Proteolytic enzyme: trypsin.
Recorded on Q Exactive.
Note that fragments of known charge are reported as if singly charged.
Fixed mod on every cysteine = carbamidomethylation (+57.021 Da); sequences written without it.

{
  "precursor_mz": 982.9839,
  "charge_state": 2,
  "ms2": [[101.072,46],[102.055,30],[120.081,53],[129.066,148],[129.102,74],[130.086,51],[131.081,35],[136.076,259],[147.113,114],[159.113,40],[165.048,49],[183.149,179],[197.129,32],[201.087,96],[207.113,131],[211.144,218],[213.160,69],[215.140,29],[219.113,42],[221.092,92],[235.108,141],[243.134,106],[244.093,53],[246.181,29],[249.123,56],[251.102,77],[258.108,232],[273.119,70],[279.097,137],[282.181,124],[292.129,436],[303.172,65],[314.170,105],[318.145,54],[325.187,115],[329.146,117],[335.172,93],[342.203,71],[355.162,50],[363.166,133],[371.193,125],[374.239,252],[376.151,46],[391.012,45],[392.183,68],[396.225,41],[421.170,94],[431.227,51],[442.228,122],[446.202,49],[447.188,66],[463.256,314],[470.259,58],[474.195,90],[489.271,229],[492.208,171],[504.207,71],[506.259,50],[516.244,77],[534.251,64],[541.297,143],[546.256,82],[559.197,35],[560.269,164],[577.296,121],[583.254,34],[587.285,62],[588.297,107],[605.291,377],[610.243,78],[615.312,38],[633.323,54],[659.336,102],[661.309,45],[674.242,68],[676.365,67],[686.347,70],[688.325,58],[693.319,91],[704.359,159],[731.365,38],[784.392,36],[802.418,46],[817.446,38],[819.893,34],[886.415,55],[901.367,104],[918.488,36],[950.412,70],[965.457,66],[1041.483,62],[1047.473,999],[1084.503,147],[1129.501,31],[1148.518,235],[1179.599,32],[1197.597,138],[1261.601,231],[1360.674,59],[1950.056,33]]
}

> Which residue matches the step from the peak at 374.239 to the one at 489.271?
That is a gap of 115.032, so it matches asparagine (N) with deamidation (residue mass 115.027).

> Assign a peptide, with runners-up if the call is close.
#1 AYGAELVLTPGAEGM(+15.99)N(+0.98)GAVK, 98%

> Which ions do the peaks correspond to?
y1 at 147.113, y2 at 246.181, y4 at 374.239, y5 at 489.271, y7 at 693.319, y10 at 950.412, y11 at 1047.473, y12 at 1148.518, y13 at 1261.601, y14 at 1360.674, b2 at 235.108, b3 at 292.129, b4 at 363.166, b5 at 492.208, b6 at 605.291, b7 at 704.359, b8 at 817.446, b9 at 918.488, y1-H2O at 129.102, y1-NH3 at 130.086, b5-H2O at 474.195, b6-H2O at 587.285, b7-H2O at 686.347, a2 at 207.113, a4 at 335.172, a6 at 577.296, a7 at 676.365, internal-GA-CO at 101.072, internal-GA at 129.066, internal-LT-H2O at 197.129, internal-AE at 201.087, internal-LV at 213.160, internal-LT at 215.140, internal-YG at 221.092, internal-EL at 243.134, internal-N(+0.98)GA at 244.093, internal-GAE at 258.108, internal-AEL at 314.170, internal-ELV at 342.203, internal-PGAE at 355.162, internal-GAEL at 371.193, internal-YGAE at 421.170, immonium E at 102.055, immonium Y at 136.076

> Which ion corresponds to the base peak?
m/z 1047.473, ion y11, the last 11 residues (PGAEGMNGAVK), charge 1+.

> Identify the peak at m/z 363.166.
mz=363.166; ion=b4; description=the first 4 residues (AYGA), charge 1+

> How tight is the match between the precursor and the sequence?
With a calculated m/z of 982.9853, the error comes to -1.4 ppm.